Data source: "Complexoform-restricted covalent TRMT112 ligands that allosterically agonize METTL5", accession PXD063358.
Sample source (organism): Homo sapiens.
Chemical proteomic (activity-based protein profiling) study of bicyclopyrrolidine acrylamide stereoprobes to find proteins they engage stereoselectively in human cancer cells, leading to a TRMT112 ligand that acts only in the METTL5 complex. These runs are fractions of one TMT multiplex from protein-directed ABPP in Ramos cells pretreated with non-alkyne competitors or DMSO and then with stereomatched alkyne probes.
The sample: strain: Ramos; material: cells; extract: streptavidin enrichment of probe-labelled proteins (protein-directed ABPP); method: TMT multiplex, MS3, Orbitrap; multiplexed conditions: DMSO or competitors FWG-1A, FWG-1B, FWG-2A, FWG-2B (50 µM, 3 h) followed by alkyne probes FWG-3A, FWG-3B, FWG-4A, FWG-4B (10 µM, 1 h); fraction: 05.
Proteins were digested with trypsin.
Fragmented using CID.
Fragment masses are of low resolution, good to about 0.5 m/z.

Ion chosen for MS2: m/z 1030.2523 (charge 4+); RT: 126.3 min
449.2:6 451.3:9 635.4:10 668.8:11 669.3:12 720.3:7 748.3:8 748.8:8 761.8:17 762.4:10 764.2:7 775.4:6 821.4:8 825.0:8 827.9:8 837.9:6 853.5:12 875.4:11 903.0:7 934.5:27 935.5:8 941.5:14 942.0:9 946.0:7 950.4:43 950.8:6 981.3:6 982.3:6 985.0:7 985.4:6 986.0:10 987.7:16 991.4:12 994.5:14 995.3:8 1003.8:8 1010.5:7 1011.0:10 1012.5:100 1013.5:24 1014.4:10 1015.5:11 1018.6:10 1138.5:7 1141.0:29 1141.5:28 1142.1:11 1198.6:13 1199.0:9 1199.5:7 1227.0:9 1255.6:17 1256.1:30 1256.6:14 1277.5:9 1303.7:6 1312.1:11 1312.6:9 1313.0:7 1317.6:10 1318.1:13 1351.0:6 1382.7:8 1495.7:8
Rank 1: (tmtpro)-GNDETIGFEDILNDPSQSEVMGEPHLM(ox)VEYK(tmtpro), 95%
Chemical formula: C166[13C]14H279N39[15N]4O62S2
Mass error: +0.2 ppm
Species: Homo sapiens
Precursor neutral mass: 4116.980 Da
Ions assigned: [(451.3, "y_1"), (720.3, "b_4"), (821.4, "b_5"), (875.4, "y_20+++"), (934.5, "b_6"), (935.5, "b_6 iso1"), (941.5, "y_13++"), (985.0, "y_14++"), (991.4, "b_7"), (994.5, "y_23+++"), (1138.5, "b_8"), (1141.0, "y_17++"), (1198.6, "y_18++"), (1256.1, "y_19++"), (1312.1, "y_20++"), (1318.1, "b_22-H2O++"), (1382.7, "b_10"), (1495.7, "b_11")]